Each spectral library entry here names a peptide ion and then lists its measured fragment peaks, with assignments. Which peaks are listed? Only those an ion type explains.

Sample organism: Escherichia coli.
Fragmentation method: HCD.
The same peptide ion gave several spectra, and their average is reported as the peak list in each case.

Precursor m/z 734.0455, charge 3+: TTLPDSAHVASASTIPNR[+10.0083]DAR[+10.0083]
110.0713 65 <H immonium>
175.1074 18 <a2+>
185.0917 42 <b2-H2O+>
185.1269 30 <y1+>
203.1022 22 <b2+>
209.1028 7 <int AH>
209.1393 12 <int HV-CO>
213.0865 12 <int PD>
237.1341 11 <int HV>
256.1637 100 <y2+>
296.1349 10 <int SAH>
298.1754 9 <b3-H2O+>
300.1183 11 <int PDS>
508.2143 22 <int PDSAH>
607.2799 9 <int PDSAHV>
639.8359 19 <y12++>
689.3696 16 <y13++>
748.3953 7 <y6+>
757.8993 13 <y14++>
836.9336 21 <y16++>
894.4473 8 <y17++>
942.9735 26 <y18++>
Confidence in the match: 99%

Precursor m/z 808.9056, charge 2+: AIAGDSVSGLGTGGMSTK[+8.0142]
137.1163 42 <y1-H2O+>
155.1268 21 <y1+>
157.1334 100 <a2+>
185.1281 64 <b2+>
244.0924 21 <int AGD>
331.1241 13 <int AGDS>
343.2064 26 <y3+>
531.2684 14 <y5+>
588.2898 27 <y6+>
689.3368 14 <y7+>
746.3583 45 <y8+>
916.4636 24 <y10+>
1003.4957 38 <y11+>
Confidence in the match: 99%

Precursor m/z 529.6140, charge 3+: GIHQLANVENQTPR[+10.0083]
101.0711 26 <Q immonium>
102.0550 29 <E immonium>
110.0713 100 <H immonium>
185.1270 52 <y1+>
243.1082 9 <int NQ>
266.1241 20 <int HQ>
282.1793 26 <y2+>
290.1605 12 <b3-H2O+>
308.1713 15 <b3+>
383.2270 10 <y3+>
436.2295 20 <b4+>
511.2863 10 <y4+>
549.3160 13 <b5+>
620.3503 12 <b6+>
625.3283 36 <y5+>
734.3940 13 <b7+>
737.3472 10 <y6-NH3+>
754.3707 21 <y6+>
Confidence in the match: 99%

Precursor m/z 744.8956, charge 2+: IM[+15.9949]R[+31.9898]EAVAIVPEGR
112.0874 26 <R-NH3 immonium>
175.1193 52 <y1+>
197.1285 46 <b2-CH4SO+>
232.1408 100 <y2+>
441.2102 30 <y4-NH3+>
458.2364 39 <y4+>
670.3893 13 <y6+>
741.4245 26 <y7+>
840.4971 29 <y8+>
911.5272 15 <y9+>
912.5350 15 <y9+ M+1>
1040.5710 26 <y10+>
Confidence in the match: 99%